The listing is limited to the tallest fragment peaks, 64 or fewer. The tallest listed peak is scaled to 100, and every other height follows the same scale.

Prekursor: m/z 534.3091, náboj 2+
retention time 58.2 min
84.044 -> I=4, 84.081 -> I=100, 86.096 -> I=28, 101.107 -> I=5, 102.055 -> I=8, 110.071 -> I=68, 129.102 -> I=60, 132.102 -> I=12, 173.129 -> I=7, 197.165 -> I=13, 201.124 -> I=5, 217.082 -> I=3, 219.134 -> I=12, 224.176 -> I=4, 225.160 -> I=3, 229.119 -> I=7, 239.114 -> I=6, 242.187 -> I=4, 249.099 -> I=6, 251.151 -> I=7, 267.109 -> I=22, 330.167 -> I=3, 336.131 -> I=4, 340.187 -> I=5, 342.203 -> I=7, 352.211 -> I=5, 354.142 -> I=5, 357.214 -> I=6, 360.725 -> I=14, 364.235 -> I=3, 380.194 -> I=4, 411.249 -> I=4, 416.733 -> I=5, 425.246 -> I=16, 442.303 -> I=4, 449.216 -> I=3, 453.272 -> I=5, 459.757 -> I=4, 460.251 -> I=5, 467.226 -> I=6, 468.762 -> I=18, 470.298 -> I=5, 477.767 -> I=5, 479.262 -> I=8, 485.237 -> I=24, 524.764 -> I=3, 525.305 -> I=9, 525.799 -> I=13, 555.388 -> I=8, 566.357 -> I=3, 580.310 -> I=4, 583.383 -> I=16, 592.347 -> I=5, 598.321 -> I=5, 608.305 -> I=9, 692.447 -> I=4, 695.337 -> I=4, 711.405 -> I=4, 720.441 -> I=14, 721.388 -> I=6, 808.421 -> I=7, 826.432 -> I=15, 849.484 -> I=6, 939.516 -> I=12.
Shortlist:
1. KLDLIHESI, almost certain
PTMs: none; Calculated mass: 1066.6023 Da; Intensity explained: 83%; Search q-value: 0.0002; Source protein: Eukaryotic translation initiation factor 4 gamma 2 (EIF4G2, P78344); Position in protein: 219-227
Matched peaks:
84.081: immonium K-NH3
110.071: immonium H
86.096: immonium L/I
485.237: y4
267.109: internal HE
468.762: b8^2
425.246: b7^2
583.383: b5
826.432: y7
720.441: b6
360.725: b6^2
525.799: parent-NH3^2
219.134: y2
939.516: y8
132.102: y1
525.305: parent-H2O^2
555.388: a5
479.262: internal DLIH
102.055: immonium E
342.203: internal LDL
251.151: internal IH
808.421: y7-H2O
229.119: internal LD
239.114: internal HE-CO
249.099: internal HE-H2O
467.226: y4-H2O
357.214: b3
849.484: b7
453.272: b4-NH3
101.107: a1
470.298: b4
201.124: y2-H2O
598.321: y5
416.733: b7-NH3^2
460.251: b8-NH3^2
340.187: b3-NH3
352.211: b6-NH3^2
354.142: internal HES
692.447: a6
242.187: b2
459.757: b8-H2O^2
336.131: internal HES-H2O
224.176: b2-H2O
711.405: y6
380.194: internal IHE
580.310: y5-H2O
442.303: a4
84.044: immonium E-H2O
566.357: b5-NH3
217.082: internal ES
330.167: y3-H2O
225.160: b2-NH3
364.235: internal LIH

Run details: Organism of origin: Homo sapiens. Experimental condition: run type: fraction series; strain: SK-N-MC expressing HLA-A*02:01; material: cells; health: Ewing sarcoma; treatment: interferon gamma; dose: 100 IU/mL; time: 24 h; extract: HLA class I peptides (bb7.2 immunoprecipitation); fraction: 1. Peptides analyzed as is, no protease digest. Data were collected with HCD fragmentation on Orbitrap Fusion.